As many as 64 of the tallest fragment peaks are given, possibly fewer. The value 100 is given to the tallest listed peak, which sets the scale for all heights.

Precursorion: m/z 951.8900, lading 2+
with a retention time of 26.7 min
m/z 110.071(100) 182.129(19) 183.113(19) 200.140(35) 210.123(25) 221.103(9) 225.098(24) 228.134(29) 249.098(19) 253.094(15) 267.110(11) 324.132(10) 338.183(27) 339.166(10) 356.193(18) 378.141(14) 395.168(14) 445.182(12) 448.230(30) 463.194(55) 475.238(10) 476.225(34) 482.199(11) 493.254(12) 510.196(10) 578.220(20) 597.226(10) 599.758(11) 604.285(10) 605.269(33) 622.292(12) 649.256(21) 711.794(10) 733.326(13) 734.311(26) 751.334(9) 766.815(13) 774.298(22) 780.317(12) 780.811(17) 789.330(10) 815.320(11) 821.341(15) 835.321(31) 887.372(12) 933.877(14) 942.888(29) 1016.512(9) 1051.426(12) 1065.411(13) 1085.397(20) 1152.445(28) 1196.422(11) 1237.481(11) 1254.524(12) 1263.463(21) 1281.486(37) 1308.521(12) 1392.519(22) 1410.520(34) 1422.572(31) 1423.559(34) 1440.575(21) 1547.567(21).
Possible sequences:
#1 QVQHEESTEGEADHSGY [near certain, 99%]
Modifications: none | Calculated monoisotopic mass: 1901.7664 Da | Organism: Homo sapiens | Neutral mass: 1901.765 Da | Residues whose order the peaks leave open: Q1-V2, T8-E9, G10-E11, S15-Y17
Fragment matches:
immonium H: 110.071
a2+: 200.140
b2-H2O+: 210.123
internal HS: 225.098
b2+: 228.134
internal HE-H2O: 249.098
internal DH: 253.094
internal HE: 267.110
internal ADH: 324.132
b3-H2O+: 338.183
b3-NH3+: 339.166
b3+: 356.193
internal QHE: 395.168
y4-H2O+: 445.182
y4+: 463.194
b4-H2O+: 475.238
b4-NH3+: 476.225
b4+: 493.254
y5+: 578.220
b5-H2O+: 604.285
b5-NH3+: 605.269
b5+: 622.292
y6+: 649.256
b13-H2O++: 711.794
b6-H2O+: 733.326
b6-NH3+: 734.311
b6+: 751.334
y14++: 774.298
b14-H2O++: 780.317
b14-NH3++: 780.811
b14++: 789.330
b7-NH3+: 821.341
y8+: 835.321
p-H2O++: 942.888
b9-NH3+: 1051.426
y10+: 1065.411
y11+: 1152.445
b11-NH3+: 1237.481
b11+: 1254.524
y12-H2O+: 1263.463
y12+: 1281.486
b12-NH3+: 1308.521
y13-H2O+: 1392.519
y13+: 1410.520
b13-H2O+: 1422.572
b13-NH3+: 1423.559
b13+: 1440.575

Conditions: The specimen is from Homo sapiens. Sample details: clinical group: histologically normal; time: adult; material: gallbladder; extract: basic reversed-phase peptide fractionation; method: basic reversed-phase fractionation, LTQ Orbitrap Elite; fraction: 08. Dissociation method: HCD.